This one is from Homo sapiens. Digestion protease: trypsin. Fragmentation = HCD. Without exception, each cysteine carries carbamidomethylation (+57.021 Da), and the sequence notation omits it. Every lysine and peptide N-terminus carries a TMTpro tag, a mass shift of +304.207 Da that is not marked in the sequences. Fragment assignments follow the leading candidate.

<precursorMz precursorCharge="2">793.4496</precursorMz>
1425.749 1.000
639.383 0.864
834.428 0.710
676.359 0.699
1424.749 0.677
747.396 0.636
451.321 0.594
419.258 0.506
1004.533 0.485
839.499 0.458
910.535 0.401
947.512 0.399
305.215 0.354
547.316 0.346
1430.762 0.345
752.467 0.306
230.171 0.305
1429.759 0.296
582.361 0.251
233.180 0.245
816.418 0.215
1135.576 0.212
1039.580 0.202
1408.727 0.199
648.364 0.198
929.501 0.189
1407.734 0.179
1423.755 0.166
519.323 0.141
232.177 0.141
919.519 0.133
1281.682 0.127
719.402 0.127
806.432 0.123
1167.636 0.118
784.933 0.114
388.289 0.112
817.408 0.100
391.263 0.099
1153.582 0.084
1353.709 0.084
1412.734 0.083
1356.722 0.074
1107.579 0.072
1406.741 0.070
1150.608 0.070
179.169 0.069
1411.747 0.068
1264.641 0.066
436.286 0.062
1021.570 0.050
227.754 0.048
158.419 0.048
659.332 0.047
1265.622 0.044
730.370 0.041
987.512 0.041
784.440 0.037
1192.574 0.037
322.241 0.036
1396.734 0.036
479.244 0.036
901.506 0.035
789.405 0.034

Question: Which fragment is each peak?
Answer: {"y1 +K": 451.321, "y2 +M": 582.361, "y3 +G": 639.383, "y4 +L": 752.467, "y5 +S": 839.499, "y6 +A": 910.535, "y7 +E": 1039.580, "y8 +Q": 1167.636, "b1 +N": 419.258, "b2 +Q": 547.316, "b3 +E": 676.359, "b4 +A": 747.396, "b5 +S": 834.428, "b6 +L": 947.512, "b7 +G": 1004.533, "b8 +M": 1135.576, "y7-18": 1021.570, "y8-17": 1150.608, "b3-17": 659.332, "b4-17": 730.370, "b5-18": 816.418, "b5-17": 817.408, "b6-18": 929.501, "b7-17": 987.512, "a1": 391.263, "a2": 519.323, "a3": 648.364, "a4": 719.402, "a5": 806.432, "a6": 919.519, "a8": 1107.579, "precursor-18^2+": 784.440, "precursor-17^2+": 784.933, "tag ion": 305.215}

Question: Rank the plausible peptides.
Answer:
  NQEASLGMK [very strong, 99%]

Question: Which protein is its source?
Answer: SPATS2-like protein (SPATS2L, Q9NUQ6), residues 489 to 497.

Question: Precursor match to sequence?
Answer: Computed m/z 793.4468, giving +3.5 ppm error.

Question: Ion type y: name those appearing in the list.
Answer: y1, y2, y3, y4, y5, y6, y7 and y8.